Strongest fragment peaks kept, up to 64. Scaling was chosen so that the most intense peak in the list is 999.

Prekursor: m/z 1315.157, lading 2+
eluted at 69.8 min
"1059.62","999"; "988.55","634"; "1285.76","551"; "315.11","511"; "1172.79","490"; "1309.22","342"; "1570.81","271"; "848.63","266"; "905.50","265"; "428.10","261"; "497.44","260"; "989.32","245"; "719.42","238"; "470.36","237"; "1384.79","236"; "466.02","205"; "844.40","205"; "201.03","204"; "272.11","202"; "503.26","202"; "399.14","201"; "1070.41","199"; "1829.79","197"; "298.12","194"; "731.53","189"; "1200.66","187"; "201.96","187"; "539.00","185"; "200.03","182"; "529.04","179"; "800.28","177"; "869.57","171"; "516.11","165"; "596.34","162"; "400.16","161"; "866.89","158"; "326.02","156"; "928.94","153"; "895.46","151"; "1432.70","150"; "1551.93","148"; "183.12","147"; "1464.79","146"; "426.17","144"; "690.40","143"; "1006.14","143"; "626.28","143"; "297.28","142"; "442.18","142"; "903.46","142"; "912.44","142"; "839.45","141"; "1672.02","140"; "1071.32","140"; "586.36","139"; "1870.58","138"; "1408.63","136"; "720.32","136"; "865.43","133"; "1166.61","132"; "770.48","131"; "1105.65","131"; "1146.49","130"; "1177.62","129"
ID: AQDIEAGDGTTSVVIIAGSLLDSC(+57.02)TK(+8.01) - 0.99
Elemental formula: C103[13C]6H185N27[15N]2O43S | Share of listed intensity explained: 45% | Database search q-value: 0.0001 | Protein match: T-complex protein 1 subunit delta (CCT4, P50991) | Protein positions: 97-122 | Species: Homo sapiens | Stretches of unproven order: A1-Q2, E5-D8, G9-T10, T11-S12, I16-A17, G18-S19, L21-D22, S23-K26
Peak identities:
"1059.62","999" "y10 or b11"; "988.55","634" "y9"; "1285.76","551" "y12"; "315.11","511" "b3"; "1172.79","490" "y11"; "1309.22","342" "unknown"; "1570.81","271" "y15 or b16"; "848.63","266" "unknown"; "905.50","265" "unknown"; "428.10","261" "b4"; "497.44","260" "unknown"; "989.32","245" "unknown"; "719.42","238" "unknown"; "470.36","237" "unknown"; "1384.79","236" "y13"; "466.02","205" "unknown"; "844.40","205" "y7"; "201.03","204" "unknown"; "272.11","202" "unknown"; "503.26","202" "y4"; "399.14","201" "y3-NH3"; "1070.41","199" "unknown"; "1829.79","197" "y18"; "298.12","194" "b3-NH3"; "731.53","189" "y6"; "1200.66","187" "unknown"; "201.96","187" "unknown"; "539.00","185" "unknown"; "200.03","182" "b2"; "529.04","179" "unknown"; "800.28","177" "b8"; "869.57","171" "unknown"; "516.11","165" "unknown"; "596.34","162" "unknown"; "400.16","161" "unknown"; "866.89","158" "unknown"; "326.02","156" "unknown"; "928.94","153" "unknown"; "895.46","151" "unknown"; "1432.70","150" "unknown"; "1551.93","148" "unknown"; "183.12","147" "b2-NH3"; "1464.79","146" "unknown"; "426.17","144" "unknown"; "690.40","143" "unknown"; "1006.14","143" "unknown"; "626.28","143" "unknown"; "297.28","142" "b3-H2O"; "442.18","142" "unknown"; "903.46","142" "unknown"; "912.44","142" "unknown"; "839.45","141" "b9-H2O"; "1672.02","140" "y16"; "1071.32","140" "unknown"; "586.36","139" "unknown"; "1870.58","138" "unknown"; "1408.63","136" "unknown"; "720.32","136" "unknown"; "865.43","133" "unknown"; "1166.61","132" "unknown"; "770.48","131" "unknown"; "1105.65","131" "unknown"; "1146.49","130" "b12"; "1177.62","129" "unknown"

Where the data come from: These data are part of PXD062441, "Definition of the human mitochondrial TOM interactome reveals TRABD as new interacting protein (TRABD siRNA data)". Source organism: Homo sapiens. The sample: strain: HEK293 Flp-In T-REx; material: whole cell lysate; medium: SILAC DMEM high glucose with 10% dialyzed FBS; time: 72 h after siRNA transfection; silac mix: TRABD siRNA versus non-targeting siRNA. The peptides come from proteins digested with trypsin. Acquired on Orbitrap Ascend with HCD. Low-resolution MS/MS; allow 0.5 m/z on fragment masses.